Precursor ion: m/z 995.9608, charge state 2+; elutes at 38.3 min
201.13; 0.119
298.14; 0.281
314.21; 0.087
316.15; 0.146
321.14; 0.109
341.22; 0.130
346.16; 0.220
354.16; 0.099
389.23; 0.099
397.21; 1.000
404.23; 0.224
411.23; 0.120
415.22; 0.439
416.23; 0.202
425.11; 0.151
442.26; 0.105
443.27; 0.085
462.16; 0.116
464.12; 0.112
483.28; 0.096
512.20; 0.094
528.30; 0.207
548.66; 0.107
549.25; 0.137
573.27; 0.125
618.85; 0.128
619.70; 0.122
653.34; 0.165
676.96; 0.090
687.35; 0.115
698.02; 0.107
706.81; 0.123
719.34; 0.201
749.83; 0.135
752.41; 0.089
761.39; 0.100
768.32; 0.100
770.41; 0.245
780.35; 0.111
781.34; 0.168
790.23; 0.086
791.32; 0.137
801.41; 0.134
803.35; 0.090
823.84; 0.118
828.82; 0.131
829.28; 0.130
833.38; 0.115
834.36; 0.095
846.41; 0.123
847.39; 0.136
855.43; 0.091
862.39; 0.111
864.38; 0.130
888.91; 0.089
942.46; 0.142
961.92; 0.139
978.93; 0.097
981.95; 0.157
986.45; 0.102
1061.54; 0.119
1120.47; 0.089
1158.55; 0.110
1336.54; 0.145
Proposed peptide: DVTVLQNTDGN(deam)NN(deam)EAWAK
ID confidence: 0.40
Could also be: DVTVLQNTDGNN(deam)N(deam)EAWAK 0.40; DVTVLQNTDGNNN(deam)EAWAK with an M+1 precursor 0.05
Neutral mass: 1989.907 Da
Identified fragments, assuming the first:
  201.13 y2-NH3
  298.14 b3-H2O
  314.21 TVL internal
  316.15 b3
  341.22 VLQ internal
  397.21 b4-H2O
  404.23 y3
  415.22 b4
  528.30 b5
  719.34 y6
  752.41 b7-H2O
  770.41 b7
  780.35 y14-NH3²⁺
  833.38 y7
  888.91 y16²⁺
  1120.47 y10
  1158.55 b11

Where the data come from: Proteins were cut into peptides with trypsin. Acquisition instrument: Q Exactive.